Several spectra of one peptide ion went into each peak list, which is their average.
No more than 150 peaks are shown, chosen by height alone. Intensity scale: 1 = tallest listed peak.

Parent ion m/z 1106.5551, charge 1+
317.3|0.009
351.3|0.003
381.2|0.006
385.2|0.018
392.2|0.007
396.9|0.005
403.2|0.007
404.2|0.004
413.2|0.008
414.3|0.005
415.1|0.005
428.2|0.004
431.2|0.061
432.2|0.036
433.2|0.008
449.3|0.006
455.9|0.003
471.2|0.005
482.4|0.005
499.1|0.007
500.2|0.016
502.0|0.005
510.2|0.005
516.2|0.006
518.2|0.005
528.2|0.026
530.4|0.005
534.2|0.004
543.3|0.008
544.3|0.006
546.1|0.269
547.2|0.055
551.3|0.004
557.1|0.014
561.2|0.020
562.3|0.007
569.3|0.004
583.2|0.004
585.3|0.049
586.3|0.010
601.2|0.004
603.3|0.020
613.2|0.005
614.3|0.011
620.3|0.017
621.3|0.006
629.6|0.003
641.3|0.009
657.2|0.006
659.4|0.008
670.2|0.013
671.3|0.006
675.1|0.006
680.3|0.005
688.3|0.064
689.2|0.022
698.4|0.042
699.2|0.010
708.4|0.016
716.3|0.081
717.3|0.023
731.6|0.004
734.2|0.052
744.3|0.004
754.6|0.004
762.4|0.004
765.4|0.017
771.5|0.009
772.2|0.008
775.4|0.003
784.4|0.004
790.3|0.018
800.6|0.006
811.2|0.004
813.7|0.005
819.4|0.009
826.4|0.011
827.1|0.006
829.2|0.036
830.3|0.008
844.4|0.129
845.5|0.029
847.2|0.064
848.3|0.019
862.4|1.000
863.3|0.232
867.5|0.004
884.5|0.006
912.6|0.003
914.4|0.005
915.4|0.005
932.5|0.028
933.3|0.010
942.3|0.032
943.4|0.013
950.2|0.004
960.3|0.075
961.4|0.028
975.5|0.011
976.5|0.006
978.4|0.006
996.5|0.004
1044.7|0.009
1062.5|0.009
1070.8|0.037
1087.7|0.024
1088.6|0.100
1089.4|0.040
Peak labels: 862.4 -> y8, 546.1 -> b5, 863.3 -> y8 isotope, 844.4 -> y8-H2O, 960.3 -> b9, 847.2 -> b8, 547.2 -> b5 isotope, 829.2 -> b8-H2O, 942.3 -> b9-H2O, 845.5 -> y8-H2O isotope, 961.4 -> b9 isotope, 528.2 -> b5-H2O, 848.3 -> b8 isotope, 943.4 -> b9-H2O isotope, 830.3 -> b8-H2O isotope
Proposed sequence: MIPGFEDGIK
Estimated probability: 99%
Elemental formula: C50H79N11O15S
Cleavages seen: 4 of 9
Protein match: Trigger factor (tig, P0A850)
Protein positions: 194-203
Species: Escherichia coli

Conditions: Taxon: Escherichia coli. Fragmentation by CID. The fragment scans are low resolution (about ±0.5 m/z).